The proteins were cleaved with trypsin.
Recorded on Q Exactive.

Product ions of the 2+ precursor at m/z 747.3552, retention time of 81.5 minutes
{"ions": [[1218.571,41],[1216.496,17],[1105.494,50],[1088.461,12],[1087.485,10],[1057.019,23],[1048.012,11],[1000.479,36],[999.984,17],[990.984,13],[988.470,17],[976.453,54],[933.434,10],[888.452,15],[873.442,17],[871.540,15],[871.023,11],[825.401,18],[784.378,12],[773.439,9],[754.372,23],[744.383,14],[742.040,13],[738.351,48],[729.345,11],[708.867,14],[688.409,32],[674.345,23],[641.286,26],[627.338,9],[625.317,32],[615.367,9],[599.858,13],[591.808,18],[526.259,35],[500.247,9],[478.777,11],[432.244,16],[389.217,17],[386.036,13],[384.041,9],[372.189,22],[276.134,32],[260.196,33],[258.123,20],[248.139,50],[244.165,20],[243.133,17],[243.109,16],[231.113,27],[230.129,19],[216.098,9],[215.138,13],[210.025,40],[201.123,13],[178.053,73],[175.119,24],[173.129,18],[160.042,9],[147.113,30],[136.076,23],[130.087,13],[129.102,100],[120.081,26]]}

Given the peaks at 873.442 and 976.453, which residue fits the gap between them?
A gap of 103.011 fits cysteine (C), residue mass 103.009.

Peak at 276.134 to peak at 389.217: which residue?
Subtraction gives 113.083, which matches the residue mass of leucine or isoleucine (L/I) (113.084).

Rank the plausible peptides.
QFLECAQNQGDIK
Posterior probability: 99%

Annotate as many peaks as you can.
- imm. F, 120.081
- y1-H2O, 129.102
- y1-NH3, 130.087
- y1, 147.113
- a2, 248.139
- b2-H2O, 258.123
- y2, 260.196
- b2, 276.134
- b3-NH3, 372.189
- b3, 389.217
- y4, 432.244
- b4-H2O, 500.247
- y6, 674.345
- parent-H2O²⁺, 738.351
- y8, 873.442
- y9, 976.453
- y10-H2O, 1087.485
- y10-NH3, 1088.461
- y10, 1105.494
- b11-H2O, 1216.496
- y11, 1218.571

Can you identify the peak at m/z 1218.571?
What appears at m/z 1218.571 is y11, namely the last 11 residues (LECAQNQGDIK), charge 1+.

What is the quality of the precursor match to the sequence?
-1.5 ppm, based on a calculated m/z of 747.3563.